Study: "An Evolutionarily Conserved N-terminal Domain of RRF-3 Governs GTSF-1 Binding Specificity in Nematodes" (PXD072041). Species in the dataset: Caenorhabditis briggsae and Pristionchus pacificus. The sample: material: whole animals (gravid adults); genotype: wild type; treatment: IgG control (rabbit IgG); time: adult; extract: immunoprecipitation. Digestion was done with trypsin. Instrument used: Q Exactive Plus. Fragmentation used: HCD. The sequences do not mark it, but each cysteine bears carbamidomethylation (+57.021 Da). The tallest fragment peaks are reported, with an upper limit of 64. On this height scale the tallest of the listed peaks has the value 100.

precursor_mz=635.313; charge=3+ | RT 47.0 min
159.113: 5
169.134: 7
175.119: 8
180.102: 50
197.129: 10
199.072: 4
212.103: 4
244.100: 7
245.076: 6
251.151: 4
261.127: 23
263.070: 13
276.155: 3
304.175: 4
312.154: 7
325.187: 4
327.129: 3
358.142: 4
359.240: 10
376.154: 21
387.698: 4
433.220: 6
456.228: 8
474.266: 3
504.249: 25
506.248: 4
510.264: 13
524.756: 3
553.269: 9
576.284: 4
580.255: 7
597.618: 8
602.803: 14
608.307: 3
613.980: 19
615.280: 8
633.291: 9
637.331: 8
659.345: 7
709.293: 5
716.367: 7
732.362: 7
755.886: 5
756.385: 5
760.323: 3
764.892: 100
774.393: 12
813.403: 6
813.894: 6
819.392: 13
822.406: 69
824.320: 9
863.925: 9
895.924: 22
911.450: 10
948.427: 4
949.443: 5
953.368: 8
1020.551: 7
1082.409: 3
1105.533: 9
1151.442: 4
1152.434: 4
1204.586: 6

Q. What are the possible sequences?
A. IM[Oxidation]DPNIVGHHHYDIAR
Assignment confidence: confident

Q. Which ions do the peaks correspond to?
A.
mz,ion
175.119,y1
197.129,b2-CH4SO
212.103,int PN
261.127,b2
263.070,int M[Oxidation]D
312.154,b3-CH4SO
325.187,int PNI
327.129,int DPN
358.142,b3-H2O
359.240,y3
376.154,b3
387.698,y6++
456.228,y7++
474.266,y4
510.264,y13+++
524.756,y8++
553.269,y9++
597.618,y15+++
602.803,y10++
613.980,parent-CH4SO+++
637.331,y5
659.345,y11++
716.367,y12++
755.886,y13-H2O++
756.385,y6-H2O
764.892,y13++
774.393,y6
813.403,y14-H2O++
813.894,y14-NH3++
822.406,y14++
863.925,y15-CH4SO++
895.924,y15++
911.450,y7
1105.533,y9
Further peaks fit a co-eluting peptide: RFEM[Oxidation]EDEESVEPMEK, charge 3, m/z 634.27; its peaks: y2 276.155, b2 304.175, b3 433.220, y4 504.249, b4 580.255, y5 633.291, b5 709.293, y6 732.362, y7 819.392, b6 824.320, b7 953.368, b8 1082.409